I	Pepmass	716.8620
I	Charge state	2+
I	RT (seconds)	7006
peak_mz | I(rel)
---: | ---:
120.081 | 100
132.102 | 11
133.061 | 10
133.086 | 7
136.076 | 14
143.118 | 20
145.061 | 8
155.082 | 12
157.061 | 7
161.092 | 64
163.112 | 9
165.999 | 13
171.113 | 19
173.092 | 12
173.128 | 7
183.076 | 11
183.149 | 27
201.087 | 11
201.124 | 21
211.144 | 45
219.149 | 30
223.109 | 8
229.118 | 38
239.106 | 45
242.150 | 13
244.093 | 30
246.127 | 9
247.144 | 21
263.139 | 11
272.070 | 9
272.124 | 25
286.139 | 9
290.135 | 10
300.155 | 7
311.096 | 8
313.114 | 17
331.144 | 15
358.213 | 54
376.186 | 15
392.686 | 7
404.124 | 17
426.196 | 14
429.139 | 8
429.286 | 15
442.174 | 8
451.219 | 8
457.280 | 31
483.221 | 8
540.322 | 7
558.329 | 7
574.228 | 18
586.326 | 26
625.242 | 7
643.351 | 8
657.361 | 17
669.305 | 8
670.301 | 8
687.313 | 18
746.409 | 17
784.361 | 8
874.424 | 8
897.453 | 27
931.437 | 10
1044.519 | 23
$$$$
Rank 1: GIDQC[+57.0215]IPLFVEAA [near certain, 99%]
Calculated mass: 1431.7068 Da
Precursor error: +1.8 ppm
Matched intensity: 47%
Cleavages seen: 9 of 12
Peptide ends: one end was not made by the enzyme
Stretches of unproven order: G1-I2, Q4-C5
Fragment ions: 161.092: y2, 290.135: y3, 746.409: y7, 171.113: b2, 286.139: b3, 574.228: b5, 687.313: b6, 784.361: b7, 897.453: b8, 1044.519: b9, 272.124: y3-18, 669.305: b6-18, 143.118: a2, 300.155: internal VEA, 358.213: internal PLF, 376.186: internal FVE, 404.124: internal DQC[+57.0215], 457.280: internal PLFV, 586.326: internal PLFVE, 657.361: internal PLFVEA, 120.081: immonium F

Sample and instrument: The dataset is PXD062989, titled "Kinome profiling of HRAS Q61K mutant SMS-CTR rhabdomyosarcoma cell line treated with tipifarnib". The analysed material came from Homo sapiens. The digesting enzyme was trypsin. The fragmentation method was HCD, and the measurements were made on Q Exactive HF.